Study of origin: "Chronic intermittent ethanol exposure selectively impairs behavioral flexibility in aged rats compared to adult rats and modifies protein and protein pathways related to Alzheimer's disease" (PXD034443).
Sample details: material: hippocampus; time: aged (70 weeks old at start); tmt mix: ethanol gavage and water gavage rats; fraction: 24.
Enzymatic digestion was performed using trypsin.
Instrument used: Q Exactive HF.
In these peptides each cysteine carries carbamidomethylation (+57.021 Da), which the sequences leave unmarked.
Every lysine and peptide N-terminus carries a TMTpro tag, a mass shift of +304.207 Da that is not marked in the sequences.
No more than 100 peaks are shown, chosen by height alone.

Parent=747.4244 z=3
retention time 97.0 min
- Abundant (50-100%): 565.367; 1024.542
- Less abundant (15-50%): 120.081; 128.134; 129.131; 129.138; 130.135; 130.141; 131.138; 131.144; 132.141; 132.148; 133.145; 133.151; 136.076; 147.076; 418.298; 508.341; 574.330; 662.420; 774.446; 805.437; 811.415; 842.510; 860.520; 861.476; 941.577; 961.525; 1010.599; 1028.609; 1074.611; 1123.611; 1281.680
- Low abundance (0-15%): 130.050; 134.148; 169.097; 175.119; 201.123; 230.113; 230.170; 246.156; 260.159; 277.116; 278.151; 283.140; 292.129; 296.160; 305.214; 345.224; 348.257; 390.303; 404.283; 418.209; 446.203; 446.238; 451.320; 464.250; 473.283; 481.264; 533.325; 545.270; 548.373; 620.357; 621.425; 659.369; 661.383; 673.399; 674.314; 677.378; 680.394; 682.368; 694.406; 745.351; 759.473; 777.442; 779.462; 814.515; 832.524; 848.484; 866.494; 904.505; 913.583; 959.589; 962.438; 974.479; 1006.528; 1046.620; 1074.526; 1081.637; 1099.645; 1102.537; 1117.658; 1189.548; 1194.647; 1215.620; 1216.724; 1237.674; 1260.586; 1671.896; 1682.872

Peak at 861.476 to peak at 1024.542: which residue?
The residue matching the gap of 163.066 is tyrosine (Y), residue mass 163.063.

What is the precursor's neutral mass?
Computed: 2239.251 Da. Method: (m/z − 1.00728) × 3.

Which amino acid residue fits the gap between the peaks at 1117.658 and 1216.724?
Measured gap 99.066 versus residue mass 99.068: a match to valine (V).

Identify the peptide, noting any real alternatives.
* IFPPTVSAVYSTVTQVAR (confident, 99%)

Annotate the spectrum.
  175.119 y(1)
  246.156 y(2)
  345.224 y(3)
  473.283 y(4)
  574.330 y(5)
  673.399 y(6)
  774.446 y(7)
  861.476 y(8)
  1024.542 y(9)
  1123.611 y(10)
  1194.647 y(11)
  1281.680 y(12)
  418.298 b(1)
  565.367 b(2)
  662.420 b(3)
  759.473 b(4)
  860.520 b(5)
  959.589 b(6)
  1046.620 b(7)
  1117.658 b(8)
  1216.724 b(9)
  1006.528 y(9)-H2O
  682.368 y(13)-NH3++
  842.510 b(5)-H2O
  941.577 b(6)-H2O
  1028.609 b(7)-H2O
  1099.645 b(8)-H2O
  390.303 a(1)
  832.524 a(5)
  201.123 int TV
  230.113 int TQ
  278.151 int PPT-H2O
  296.160 int PPT
  120.081 imm(F)
  136.076 imm(Y)
  305.214 tag ion
  128.134 reporter ion
  129.131 reporter ion
  129.138 reporter ion
  130.135 reporter ion
  130.141 reporter ion
  131.138 reporter ion
  131.144 reporter ion
  132.141 reporter ion
  132.148 reporter ion
  133.145 reporter ion
  133.151 reporter ion
  134.148 reporter ion

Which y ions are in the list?
y1, y2, y3, y4, y5, y6, y7, y8, y9, y10, y11 and y12.

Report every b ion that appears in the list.
b1, b2, b3, b4, b5, b6, b7, b8 and b9.

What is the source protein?
Eukaryotic translation initiation factor 4 gamma, 3 (Eif4g3, A0A8I6A378), residues 115 to 132.